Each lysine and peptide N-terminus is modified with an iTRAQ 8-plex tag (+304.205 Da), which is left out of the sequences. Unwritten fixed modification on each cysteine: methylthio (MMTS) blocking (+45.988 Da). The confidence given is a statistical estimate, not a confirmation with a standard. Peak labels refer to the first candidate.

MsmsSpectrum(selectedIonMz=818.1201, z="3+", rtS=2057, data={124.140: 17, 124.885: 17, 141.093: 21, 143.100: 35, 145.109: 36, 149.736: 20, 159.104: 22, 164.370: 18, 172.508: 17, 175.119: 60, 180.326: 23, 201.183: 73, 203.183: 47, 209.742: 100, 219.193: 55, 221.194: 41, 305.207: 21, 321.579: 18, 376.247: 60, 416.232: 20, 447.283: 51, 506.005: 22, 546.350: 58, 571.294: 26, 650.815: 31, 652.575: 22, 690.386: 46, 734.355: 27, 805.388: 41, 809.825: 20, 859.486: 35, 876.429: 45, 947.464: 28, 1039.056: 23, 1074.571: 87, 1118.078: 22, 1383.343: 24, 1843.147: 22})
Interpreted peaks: y1 +R at 175.12 | y5 at 571.29 | y6 +Y at 734.36 | y7 +A at 805.39 | y8 +A at 876.43 | y9 +A at 947.46 | y10++ +K at 690.39 | y17++ at 1039.06 | b1 +A at 376.25 | b2 +A at 447.28 | b3 +V at 546.35 | b6 +QGQ at 859.49
Interpretation: AAVQGQVDKAAAYTTGHR
Chance of being right: 99%
Modified residues: only the fixed ones
Formula: C92[13C]14H174N32[15N]2O32
Share of listed intensity explained: 37%
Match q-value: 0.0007

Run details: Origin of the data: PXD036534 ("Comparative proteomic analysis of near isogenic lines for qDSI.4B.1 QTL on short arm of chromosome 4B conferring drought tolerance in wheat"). Sample source (organism): Triticum aestivum. Sample conditions: strain: near-isogenic line pair qDSI.4B.1-8; material: flag leaf; time: 7 days after anthesis; fraction: 8. Proteins were cut into peptides with trypsin. Instrument for these spectra: Q Exactive HF.